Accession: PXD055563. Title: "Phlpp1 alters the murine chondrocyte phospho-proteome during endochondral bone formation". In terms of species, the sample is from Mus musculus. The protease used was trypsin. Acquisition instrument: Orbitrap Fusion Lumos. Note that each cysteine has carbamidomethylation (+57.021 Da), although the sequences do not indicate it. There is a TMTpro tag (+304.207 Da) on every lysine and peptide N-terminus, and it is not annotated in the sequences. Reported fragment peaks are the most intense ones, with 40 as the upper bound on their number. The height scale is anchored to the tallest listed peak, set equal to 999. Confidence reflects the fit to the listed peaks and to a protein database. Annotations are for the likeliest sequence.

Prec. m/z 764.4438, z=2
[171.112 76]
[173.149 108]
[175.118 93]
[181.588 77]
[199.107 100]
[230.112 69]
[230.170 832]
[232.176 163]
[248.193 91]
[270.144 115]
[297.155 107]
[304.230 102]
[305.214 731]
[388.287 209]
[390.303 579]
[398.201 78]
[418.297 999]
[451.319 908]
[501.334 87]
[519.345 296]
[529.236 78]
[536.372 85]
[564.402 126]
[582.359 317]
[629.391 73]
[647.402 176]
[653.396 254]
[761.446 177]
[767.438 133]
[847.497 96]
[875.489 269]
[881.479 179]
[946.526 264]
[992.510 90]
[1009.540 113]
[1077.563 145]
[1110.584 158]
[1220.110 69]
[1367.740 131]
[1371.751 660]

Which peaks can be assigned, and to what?
y1 +K (451.32); y2 +M (582.36); y3 +A (653.40); y4 +N (767.44); y5 +N (881.48); y6 +Q (1009.54); y7 +T (1110.58); b1 +I (418.30); b2 +T (519.35); b3 +Q (647.40); b4 +N (761.45); b5 +N (875.49); b6 +A (946.53); b7 +M (1077.56); y6-NH3 (992.51); b2-H2O (501.33); b3-H2O (629.39); a1 (390.30); a5 (847.50); internal-TQ (230.11); tag ion (305.21)

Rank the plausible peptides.
ITQNNAMK - 0.99

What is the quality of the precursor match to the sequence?
The computed m/z is 764.4441; the error is therefore -0.4 ppm.

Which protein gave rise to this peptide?
U1 small nuclear ribonucleoprotein A (Snrpa, Q62189), residues 274 to 281.

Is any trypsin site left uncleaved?
Zero.

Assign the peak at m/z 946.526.
The signal at m/z 946.526 is annotated b6: the first 6 residues (ITQNNA), charge 1+.